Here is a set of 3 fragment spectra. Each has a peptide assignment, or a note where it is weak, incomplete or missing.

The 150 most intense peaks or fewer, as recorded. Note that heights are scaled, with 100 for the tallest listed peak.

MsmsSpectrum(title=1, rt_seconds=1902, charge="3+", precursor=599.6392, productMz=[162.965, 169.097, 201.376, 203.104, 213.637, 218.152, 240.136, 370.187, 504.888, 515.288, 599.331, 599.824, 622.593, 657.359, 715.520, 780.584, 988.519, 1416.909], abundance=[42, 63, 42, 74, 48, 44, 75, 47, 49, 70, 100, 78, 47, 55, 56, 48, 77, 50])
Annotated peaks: no assignments
Top candidate: not identified
Precursor neutral mass: 1795.896 Da

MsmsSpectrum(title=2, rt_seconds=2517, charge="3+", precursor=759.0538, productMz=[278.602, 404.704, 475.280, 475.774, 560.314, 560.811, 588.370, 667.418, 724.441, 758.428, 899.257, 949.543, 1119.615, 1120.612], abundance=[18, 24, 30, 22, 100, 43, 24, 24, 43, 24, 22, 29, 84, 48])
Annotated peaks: no assignments
Top candidate: no peptide assigned
Precursor neutral mass: 2274.140 Da

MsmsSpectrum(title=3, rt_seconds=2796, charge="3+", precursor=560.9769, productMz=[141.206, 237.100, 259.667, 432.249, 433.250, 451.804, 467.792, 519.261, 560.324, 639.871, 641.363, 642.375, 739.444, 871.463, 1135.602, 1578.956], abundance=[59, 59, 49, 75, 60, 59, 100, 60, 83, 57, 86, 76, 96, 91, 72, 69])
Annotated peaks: no assignments
Top candidate: unidentified
Precursor neutral mass: 1679.909 Da

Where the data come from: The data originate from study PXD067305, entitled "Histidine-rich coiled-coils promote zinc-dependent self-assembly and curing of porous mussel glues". Source organism: Mytilus edulis. The study examines a histidine-rich mussel foot protein (mefp-12) and its role in zinc-dependent assembly and curing of mussel adhesive plaques. Gel bands of mussel glue proteins were analysed by proteomics to identify proteins. The proteins had been digested by trypsin. Recorded on Orbitrap Fusion.